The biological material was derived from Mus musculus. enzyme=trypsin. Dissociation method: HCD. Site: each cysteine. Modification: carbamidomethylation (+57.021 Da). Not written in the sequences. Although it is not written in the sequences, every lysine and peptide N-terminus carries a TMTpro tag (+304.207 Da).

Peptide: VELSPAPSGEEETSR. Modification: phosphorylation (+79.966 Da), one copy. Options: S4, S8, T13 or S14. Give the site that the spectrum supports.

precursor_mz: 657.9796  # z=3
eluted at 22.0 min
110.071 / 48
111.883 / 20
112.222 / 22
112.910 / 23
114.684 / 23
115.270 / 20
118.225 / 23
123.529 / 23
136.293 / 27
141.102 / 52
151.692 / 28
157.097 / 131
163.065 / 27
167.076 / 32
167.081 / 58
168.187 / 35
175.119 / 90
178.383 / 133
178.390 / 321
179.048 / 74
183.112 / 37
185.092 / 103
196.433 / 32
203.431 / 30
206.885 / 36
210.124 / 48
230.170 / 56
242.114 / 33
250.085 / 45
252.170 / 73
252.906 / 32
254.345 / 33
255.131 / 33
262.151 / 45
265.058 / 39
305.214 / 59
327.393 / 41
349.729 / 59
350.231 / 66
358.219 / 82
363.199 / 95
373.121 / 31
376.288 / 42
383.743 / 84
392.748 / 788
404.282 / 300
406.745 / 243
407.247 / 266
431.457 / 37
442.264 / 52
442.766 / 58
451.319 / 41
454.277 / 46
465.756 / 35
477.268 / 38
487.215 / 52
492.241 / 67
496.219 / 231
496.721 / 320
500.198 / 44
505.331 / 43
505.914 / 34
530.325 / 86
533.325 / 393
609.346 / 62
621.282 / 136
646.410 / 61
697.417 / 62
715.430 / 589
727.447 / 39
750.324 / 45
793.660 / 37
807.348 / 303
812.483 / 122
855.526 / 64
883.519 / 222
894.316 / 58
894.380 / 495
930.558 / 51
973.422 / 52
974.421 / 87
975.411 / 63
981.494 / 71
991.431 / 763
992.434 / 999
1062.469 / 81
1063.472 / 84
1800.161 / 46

Answer: S4 (VELS(ph)PAPSGEEETSR). Compatible with y9++ at 496.219, y8 at 894.380 and y9 at 991.431: S4. Not compatible: S8. Fits S4, not T13: y7 at 807.348, y8 at 894.380 and y9 at 991.431. There is a fit between y7 at 807.348, y8 at 894.380 and y9 at 991.431 and S4, and none between y7 at 807.348, y8 at 894.380 and y9 at 991.431 and S14.

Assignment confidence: high, 99%
Fragment ions:
157.097 int. PS-CO
167.081 int. PS-H2O
175.119 y1
185.092 int. PS
242.114 int. PSG
262.151 y2
265.058 int. S(ph)P
305.214 cleaved tag
363.199 y3
376.288 a1
404.282 b1
487.215 y9-H2O++
492.241 y4
496.219 y9++
500.198 int. PSGEE
505.331 a2
533.325 b2
621.282 y5
646.410 b3
715.430 b4-H3PO4
750.324 y6
807.348 y7
812.483 b5-H3PO4
883.519 b6-H3PO4
894.380 y8
973.422 y9-H2O
981.494 b6
991.431 y9
1062.469 y10
1063.472 y10 isotope